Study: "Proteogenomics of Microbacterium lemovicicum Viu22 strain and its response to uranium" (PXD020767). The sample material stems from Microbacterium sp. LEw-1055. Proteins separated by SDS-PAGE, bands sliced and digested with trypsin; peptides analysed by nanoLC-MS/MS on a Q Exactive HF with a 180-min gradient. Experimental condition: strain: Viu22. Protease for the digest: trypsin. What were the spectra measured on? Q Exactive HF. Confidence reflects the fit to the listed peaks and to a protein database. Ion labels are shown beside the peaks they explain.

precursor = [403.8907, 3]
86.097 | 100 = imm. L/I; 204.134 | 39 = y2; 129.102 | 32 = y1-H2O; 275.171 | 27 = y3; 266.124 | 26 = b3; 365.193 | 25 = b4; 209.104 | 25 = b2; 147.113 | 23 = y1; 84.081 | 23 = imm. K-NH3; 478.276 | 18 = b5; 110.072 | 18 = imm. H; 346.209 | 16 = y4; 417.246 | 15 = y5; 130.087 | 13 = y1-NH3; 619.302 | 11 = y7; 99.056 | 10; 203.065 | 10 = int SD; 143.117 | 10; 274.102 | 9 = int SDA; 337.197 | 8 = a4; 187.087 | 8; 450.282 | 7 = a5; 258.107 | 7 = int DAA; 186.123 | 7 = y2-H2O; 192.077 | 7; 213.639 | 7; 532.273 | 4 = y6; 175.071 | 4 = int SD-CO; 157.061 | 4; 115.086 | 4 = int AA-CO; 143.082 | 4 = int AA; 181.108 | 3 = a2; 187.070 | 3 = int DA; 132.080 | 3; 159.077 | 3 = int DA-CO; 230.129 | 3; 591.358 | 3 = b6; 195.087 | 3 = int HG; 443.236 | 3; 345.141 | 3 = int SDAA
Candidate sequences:
1. AHGVLLSDAAAGK (99%)
Modifications: none | Elemental formula: C52H88N16O17 | Calculated mass: 1208.6513 Da | Mass error: -0.9 ppm | Intensity explained: 90% | Cleavages seen: 11 of 12 | Residues whose order the peaks leave open: A1-H2